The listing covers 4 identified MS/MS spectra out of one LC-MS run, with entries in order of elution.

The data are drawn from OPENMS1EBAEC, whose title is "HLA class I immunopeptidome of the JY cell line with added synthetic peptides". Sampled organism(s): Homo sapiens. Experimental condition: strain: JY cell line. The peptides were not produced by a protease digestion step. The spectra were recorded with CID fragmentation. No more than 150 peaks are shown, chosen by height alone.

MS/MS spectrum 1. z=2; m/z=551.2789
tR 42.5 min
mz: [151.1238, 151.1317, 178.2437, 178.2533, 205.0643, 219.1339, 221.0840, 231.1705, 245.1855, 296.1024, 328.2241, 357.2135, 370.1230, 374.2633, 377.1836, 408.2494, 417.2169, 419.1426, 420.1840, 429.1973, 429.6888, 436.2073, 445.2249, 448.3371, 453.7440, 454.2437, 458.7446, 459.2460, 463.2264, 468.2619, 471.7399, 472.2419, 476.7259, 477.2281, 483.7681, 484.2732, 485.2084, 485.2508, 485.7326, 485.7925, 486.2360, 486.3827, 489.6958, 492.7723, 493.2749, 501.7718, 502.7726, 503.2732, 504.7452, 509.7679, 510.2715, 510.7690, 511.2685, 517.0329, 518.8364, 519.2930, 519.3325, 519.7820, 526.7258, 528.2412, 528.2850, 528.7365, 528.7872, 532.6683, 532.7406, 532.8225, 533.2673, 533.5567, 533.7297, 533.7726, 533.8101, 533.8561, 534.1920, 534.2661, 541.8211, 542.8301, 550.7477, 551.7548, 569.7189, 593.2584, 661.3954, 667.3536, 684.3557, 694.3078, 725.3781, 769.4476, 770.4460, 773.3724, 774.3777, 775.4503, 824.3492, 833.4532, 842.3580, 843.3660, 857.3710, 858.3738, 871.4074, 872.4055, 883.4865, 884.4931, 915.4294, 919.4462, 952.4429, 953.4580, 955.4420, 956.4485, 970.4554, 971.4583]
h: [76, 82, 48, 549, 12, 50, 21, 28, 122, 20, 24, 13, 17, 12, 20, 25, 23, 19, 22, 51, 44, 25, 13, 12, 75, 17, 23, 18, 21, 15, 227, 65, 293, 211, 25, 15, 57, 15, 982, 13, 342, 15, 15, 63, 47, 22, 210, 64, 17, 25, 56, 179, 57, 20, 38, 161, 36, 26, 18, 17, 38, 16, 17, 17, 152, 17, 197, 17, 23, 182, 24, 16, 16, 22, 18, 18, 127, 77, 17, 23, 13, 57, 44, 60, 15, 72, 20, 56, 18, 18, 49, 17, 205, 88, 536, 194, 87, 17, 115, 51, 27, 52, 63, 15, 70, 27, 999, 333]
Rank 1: KTM(ox)TDTYLL
Match confidence: highly likely, 95%
Could also be: none found
Mods: oxidation on M3
Formula: C48H80N10O17S
Theoretical neutral mass: 1100.5424 Da
Bonds covered: 5 of 8
Source protein: C-C chemokine receptor type 7 (CCR7, P32248)
Position in protein: 90-98
Order taken from the database: K1-M3, T4-D5
Matched peaks: 970.46 b8, 485.73 b8++, 857.37 b7, 486.24 b8++ iso1, 971.46 b8 iso1, 476.73 b8-H2O++, 477.23 b8-H2O++ iso1, 858.37 b7 iso1, 245.19 y2, 955.44 y8-H2O, 952.44 b8-H2O, 694.31 b6, 956.45 y8-H2O iso1, 408.25 y3, 593.26 b5, 420.18 b7-H2O++, 377.18 b3, 725.38 y6

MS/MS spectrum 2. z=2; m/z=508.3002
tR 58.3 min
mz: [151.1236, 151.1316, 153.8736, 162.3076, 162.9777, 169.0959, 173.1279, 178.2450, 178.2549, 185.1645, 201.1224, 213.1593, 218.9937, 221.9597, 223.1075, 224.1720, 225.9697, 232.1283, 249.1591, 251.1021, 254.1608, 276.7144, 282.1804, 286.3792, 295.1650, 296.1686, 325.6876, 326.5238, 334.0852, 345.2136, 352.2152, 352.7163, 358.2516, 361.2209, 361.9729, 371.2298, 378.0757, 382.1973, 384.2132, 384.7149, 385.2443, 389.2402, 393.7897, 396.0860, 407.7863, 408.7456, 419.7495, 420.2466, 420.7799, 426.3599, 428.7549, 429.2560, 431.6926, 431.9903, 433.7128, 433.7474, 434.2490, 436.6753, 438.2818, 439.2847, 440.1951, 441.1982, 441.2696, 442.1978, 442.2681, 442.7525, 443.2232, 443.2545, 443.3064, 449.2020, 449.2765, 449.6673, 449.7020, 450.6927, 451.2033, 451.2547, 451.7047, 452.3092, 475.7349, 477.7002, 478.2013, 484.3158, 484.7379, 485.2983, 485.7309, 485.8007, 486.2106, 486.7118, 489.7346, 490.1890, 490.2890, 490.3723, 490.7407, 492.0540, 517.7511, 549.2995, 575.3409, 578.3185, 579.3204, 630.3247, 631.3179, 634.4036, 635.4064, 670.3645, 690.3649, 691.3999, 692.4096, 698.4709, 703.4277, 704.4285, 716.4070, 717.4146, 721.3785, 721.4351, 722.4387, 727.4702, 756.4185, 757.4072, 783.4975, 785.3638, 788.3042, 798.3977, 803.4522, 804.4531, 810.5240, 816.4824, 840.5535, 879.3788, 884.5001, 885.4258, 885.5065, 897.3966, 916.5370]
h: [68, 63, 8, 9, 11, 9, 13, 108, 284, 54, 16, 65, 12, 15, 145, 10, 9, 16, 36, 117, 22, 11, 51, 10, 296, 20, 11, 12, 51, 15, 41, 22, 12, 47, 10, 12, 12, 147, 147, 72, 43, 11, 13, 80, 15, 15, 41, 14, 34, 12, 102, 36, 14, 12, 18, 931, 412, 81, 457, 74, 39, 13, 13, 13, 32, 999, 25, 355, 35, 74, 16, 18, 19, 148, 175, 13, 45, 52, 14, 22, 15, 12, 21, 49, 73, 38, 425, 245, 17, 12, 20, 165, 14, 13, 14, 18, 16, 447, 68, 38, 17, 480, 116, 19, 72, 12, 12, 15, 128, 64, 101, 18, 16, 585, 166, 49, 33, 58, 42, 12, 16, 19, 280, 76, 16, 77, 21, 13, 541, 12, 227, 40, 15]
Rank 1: RPALPVSYL
Match confidence: almost certain, 99%
Could also be: none found
Mods: none
Formula: C48H78N12O12
Theoretical neutral mass: 1014.5862 Da
Bonds covered: 6 of 8
Source protein: Leukocyte receptor cluster member 8 (LENG8, Q96PV6)
Position in protein: 749-757
Order taken from the database: R1-P2, P5-V6
Matched peaks: 442.75 b8++, 433.75 b8-H2O++, 721.44 b7, 884.50 b8, 634.40 b6, 438.28 b4, 578.32 y5, 434.25 b8-H2O++ iso1, 443.25 b8++ iso1, 295.17 y2, 885.51 b8 iso1, 722.44 b7 iso1, 382.20 y3, 223.11 int(SY-CO), 703.43 b7-H2O, 251.10 int(SY), 635.41 b6 iso1, 439.28 b4 iso1, 579.32 y5 iso1, 704.43 b7-H2O iso1, 282.18 int(PAL), 361.22 b7++, 352.22 b7-H2O++, 254.16 b2, 352.72 b7-H2O++ iso1, 296.17 y2 iso1, 691.40 y6, 169.10 int(PA)

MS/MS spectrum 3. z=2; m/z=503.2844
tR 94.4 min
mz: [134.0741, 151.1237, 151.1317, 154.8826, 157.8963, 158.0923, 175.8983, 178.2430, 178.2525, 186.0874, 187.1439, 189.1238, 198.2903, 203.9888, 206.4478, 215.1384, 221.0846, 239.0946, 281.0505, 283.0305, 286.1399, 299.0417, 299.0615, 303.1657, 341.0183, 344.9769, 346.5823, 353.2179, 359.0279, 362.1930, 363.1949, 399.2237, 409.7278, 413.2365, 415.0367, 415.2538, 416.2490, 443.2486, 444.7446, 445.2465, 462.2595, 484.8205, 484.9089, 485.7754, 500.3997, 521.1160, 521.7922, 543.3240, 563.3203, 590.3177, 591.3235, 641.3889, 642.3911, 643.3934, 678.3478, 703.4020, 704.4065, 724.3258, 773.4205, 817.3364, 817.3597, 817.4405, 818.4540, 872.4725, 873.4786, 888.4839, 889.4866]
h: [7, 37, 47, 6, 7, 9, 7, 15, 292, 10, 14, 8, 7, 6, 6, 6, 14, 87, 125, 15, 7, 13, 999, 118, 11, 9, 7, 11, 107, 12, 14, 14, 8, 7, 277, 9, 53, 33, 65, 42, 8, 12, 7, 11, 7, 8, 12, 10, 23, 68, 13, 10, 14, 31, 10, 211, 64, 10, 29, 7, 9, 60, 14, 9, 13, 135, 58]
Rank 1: TLLDFINAV
Match confidence: almost certain, 99%
Could also be: none found
Mods: none
Formula: C47H76N10O14
Theoretical neutral mass: 1004.5542 Da
Bonds covered: 7 of 8
Source protein: Ubiquitin-like modifier-activating enzyme 6 (UBA6, A0AVT1)
Position in protein: 967-975
Order taken from the database: T1-L2
Matched peaks: 703.40 b6, 888.48 b8, 303.17 y3, 590.32 b5, 704.41 b6 iso1, 817.44 b7, 889.49 b8 iso1, 416.25 y4, 443.25 b4, 773.42 y7-H2O, 563.32 y5, 187.14 a2, 399.22 y4-NH3, 591.32 b5 iso1, 678.35 y6, 415.25 a4, 189.12 y2, 286.14 y3-NH3, 215.14 b2

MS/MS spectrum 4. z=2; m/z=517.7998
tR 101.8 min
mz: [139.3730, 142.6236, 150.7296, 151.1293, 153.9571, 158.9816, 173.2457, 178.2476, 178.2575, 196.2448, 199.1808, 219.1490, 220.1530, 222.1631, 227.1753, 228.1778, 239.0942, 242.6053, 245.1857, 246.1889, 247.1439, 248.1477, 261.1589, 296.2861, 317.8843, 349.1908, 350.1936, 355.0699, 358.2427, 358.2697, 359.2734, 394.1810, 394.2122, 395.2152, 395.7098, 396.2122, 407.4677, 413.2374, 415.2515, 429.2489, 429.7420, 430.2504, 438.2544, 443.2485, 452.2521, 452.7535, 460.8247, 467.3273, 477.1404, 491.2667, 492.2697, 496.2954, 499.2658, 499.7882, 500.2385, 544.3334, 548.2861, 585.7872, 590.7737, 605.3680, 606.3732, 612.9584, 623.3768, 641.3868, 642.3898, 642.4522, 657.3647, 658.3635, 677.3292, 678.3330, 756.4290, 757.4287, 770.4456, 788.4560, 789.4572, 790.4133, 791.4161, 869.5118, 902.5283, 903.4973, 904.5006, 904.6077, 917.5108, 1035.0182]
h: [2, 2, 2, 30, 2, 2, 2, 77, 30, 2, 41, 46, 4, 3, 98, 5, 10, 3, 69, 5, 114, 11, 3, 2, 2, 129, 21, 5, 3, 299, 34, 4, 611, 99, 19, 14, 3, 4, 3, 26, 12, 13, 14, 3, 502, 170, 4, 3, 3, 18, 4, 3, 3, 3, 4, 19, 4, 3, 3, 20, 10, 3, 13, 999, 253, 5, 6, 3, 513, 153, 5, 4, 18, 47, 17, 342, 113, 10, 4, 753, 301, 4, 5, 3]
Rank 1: FVFPGELLL
Match confidence: almost certain, 99%
Could also be: none found
Mods: none
Formula: C53H79N9O12
Theoretical neutral mass: 1033.5848 Da
Bonds covered: 7 of 8
Source protein: Neutral amino acid transporter B(0) (SLC1A5, Q15758)
Position in protein: 89-97
Order taken from the database: F1-V2
Matched peaks: 641.39 y6, 903.50 b8, 394.21 b3, 677.33 b6, 790.41 b7, 904.50 b8 iso1, 358.27 y3, 642.39 y6 iso1, 678.33 b6 iso1, 247.14 b2, 791.42 b7 iso1, 395.22 b3 iso1, 227.18 y2-H2O, 245.19 y2, 788.46 y7, 219.15 a2, 359.27 y3 iso1, 544.33 y5, 770.45 y7-H2O, 491.27 b4, 789.46 y7 iso1, 623.38 y6-H2O, 248.15 b2 iso1, 869.51 y8-H2O, 228.18 y2-H2O iso1, 246.19 y2 iso1, 548.29 b5, 413.24 int(GELL), 220.15 a2 iso1, 492.27 b4 iso1